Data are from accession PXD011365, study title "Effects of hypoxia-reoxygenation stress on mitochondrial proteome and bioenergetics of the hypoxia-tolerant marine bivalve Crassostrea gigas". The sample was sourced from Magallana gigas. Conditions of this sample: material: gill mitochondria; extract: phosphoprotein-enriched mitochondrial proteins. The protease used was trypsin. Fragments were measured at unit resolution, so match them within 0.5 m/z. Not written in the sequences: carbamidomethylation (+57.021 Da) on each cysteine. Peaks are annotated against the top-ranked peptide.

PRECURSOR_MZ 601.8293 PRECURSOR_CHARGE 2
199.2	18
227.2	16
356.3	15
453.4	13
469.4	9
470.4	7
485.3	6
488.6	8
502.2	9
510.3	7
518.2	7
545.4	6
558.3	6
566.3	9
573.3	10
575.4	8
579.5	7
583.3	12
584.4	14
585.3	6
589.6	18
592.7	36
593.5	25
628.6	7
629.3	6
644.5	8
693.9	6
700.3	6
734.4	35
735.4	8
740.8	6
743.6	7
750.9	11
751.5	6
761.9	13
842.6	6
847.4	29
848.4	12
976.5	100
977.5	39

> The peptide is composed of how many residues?
Its length is 10 residues.

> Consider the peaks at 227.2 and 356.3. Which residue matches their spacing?
The gap comes to 129.1. The residue that fits is glutamate (E), residue mass 129.0.

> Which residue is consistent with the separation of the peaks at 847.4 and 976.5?
The difference is 129.1, which corresponds to glutamate (E), residue mass 129.0.

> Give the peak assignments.
mz,ion
518.2,y4
734.4,y6 +ES
847.4,y7 +L
976.5,y8 +E
545.4,y9 2+ +I
227.2,b2 +II
356.3,b3 +E
469.4,b4 +L
199.2,a2
592.7,p-H2O 2+
735.4,y6 isotope
848.4,y7 isotope
977.5,y8 isotope

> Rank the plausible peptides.
IIELESELEK (confidence 0.99)

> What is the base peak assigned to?
Assignment for m/z 976.5: y8, i.e. the last 8 residues (ELESELEK), charge 1+.

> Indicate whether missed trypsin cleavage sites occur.
There are none.